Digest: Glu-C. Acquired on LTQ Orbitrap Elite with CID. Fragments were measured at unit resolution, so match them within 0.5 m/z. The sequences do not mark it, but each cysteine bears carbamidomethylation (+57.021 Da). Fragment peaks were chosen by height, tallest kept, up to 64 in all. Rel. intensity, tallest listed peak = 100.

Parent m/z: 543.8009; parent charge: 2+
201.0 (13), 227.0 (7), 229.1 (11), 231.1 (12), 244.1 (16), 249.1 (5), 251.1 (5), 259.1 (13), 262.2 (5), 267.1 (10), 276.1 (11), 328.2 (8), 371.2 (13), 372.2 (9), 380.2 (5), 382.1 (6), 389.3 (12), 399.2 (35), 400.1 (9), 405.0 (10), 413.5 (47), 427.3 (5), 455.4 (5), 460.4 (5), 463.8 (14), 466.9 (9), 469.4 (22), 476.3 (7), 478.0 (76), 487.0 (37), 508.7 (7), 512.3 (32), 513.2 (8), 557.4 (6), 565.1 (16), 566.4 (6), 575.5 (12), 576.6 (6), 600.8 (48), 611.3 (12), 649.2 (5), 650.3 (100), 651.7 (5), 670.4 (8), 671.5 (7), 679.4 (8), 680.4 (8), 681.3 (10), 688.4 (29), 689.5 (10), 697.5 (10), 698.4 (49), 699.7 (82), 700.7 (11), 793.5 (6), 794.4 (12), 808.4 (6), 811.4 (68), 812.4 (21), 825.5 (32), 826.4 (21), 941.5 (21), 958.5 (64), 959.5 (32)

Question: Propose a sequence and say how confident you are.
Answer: KFLSVLHEN
Certainty: confident, 99%

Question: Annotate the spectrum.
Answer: {"b8 2+": 478.0, "y7": 811.4, "y8": 958.5, "y6": 698.4, "b7 2+": 413.5, "y3": 399.2, "b7": 825.5, "y4": 512.3, "y8 isotope": 959.5, "b6": 688.4, "b7 isotope": 826.4, "y7 isotope": 812.4, "y8-NH3": 941.5, "y2-H2O": 244.1, "b2-NH3": 259.1, "b3-H2O": 371.2, "b5": 575.5, "b3": 389.3, "y5": 611.3, "b2": 276.1, "b6 isotope": 689.5, "y3 isotope": 400.1, "y4 isotope": 513.2, "b6-H2O": 670.4, "b4": 476.3, "y7-H2O": 793.5, "b5 isotope": 576.6, "b5-H2O": 557.4, "b7-NH3": 808.4, "y2": 262.2}

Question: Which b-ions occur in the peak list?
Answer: b2, b3, b4, b5, b6, b7 and b8.